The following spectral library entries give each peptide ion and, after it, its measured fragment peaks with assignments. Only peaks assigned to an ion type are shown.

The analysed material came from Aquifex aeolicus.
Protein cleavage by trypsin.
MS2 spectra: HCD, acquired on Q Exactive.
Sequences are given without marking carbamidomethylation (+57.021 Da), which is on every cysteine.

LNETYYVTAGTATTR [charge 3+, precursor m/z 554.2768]
173.092 / 16 = internal-TA
228.134 / 22 = b2
377.216 / 14 = y3
549.297 / 20 = y5
588.314 / 25 = y6-H2O
606.322 / 100 = y6
677.361 / 64 = y7
760.400 / 20 = y8-H2O
778.404 / 55 = y8
784.359 / 29 = b6
Certainty: almost certain

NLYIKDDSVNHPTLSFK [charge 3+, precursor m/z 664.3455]
183.113 / 19 = internal-LS-H2O
200.139 / 100 = a2
201.124 / 12 = internal-LS
228.134 / 40 = b2
346.702 / 10 = y6++
381.215 / 14 = y3
391.198 / 39 = b3
565.295 / 14 = y10++
658.674 / 22 = parent-NH3+++
680.341 / 20 = y12++
692.397 / 92 = y6
735.865 / 13 = y13-NH3++
744.373 / 70 = y13++
800.919 / 39 = y14++
829.451 / 17 = y7
849.433 / 12 = b15++
873.941 / 13 = y15-NH3++
882.452 / 43 = y15++
943.517 / 19 = y8
1162.580 / 13 = b10
Certainty: almost certain

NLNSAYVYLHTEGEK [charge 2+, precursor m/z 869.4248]
200.140 / 92 = a2
202.083 / 15 = internal-NS
211.108 / 10 = b2-NH3
228.134 / 66 = b2
273.117 / 11 = internal-NSA
325.152 / 16 = b3-NH3
333.176 / 21 = y3
342.178 / 15 = b3
429.210 / 17 = b4
482.232 / 12 = b5-H2O
563.267 / 31 = y5
646.285 / 11 = b6-NH3
682.320 / 15 = y6-H2O
700.327 / 60 = y6
755.863 / 16 = y13++
813.407 / 36 = y7
976.469 / 80 = y8
1075.544 / 65 = y9
1220.594 / 11 = y10-H2O
1238.607 / 100 = y10
1309.638 / 33 = y11
1396.666 / 32 = y12
1510.702 / 55 = y13
Certainty: almost certain